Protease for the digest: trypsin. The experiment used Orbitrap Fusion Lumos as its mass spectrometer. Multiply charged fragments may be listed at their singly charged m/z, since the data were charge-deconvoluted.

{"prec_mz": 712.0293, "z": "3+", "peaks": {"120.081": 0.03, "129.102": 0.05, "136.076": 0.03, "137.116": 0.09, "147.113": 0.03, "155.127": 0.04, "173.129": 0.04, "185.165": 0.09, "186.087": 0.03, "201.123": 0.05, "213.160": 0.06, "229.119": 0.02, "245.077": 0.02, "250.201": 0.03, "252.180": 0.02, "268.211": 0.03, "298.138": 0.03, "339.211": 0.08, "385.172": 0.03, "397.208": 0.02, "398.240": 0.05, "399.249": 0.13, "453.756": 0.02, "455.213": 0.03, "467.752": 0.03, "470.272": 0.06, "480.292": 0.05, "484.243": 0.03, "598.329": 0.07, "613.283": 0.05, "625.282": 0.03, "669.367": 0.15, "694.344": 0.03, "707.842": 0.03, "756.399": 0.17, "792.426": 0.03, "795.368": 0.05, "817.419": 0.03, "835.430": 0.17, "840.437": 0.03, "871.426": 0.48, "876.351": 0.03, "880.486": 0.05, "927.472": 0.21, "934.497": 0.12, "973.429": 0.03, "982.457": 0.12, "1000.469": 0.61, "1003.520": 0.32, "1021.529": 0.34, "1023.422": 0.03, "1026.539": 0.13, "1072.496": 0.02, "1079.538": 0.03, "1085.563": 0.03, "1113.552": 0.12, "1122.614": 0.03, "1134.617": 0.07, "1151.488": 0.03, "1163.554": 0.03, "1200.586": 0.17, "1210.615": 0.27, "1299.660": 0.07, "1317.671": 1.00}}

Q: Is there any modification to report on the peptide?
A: Yes, report a heavy SILAC label on K2 and a heavy SILAC label on K19.

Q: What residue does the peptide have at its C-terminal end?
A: Lysine, symbol K.

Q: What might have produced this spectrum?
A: LK[+8.0142]TEPEEVSIEDSAQSDLK[+8.0142], probability 0.99

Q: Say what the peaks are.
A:
137.116: y1-18
155.127: y1
173.129: int. SI-28
201.123: int. SI
229.119: int. EV
245.077: int. ED
250.201: b2
268.211: y2
455.213: int. PEEV
467.752: b8^2
470.272: y4
480.292: b4
598.329: y5
669.367: y6
756.399: y7
817.419: b7-18
835.430: b7
871.426: y8
934.497: b8
982.457: y9-18
1000.469: y9
1003.520: b9-18
1021.529: b9
1113.552: y10
1134.617: b10
1200.586: y11
1299.660: y12

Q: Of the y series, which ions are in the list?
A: y1, y2, y4, y5, y6, y7, y8, y9, y10, y11 and y12.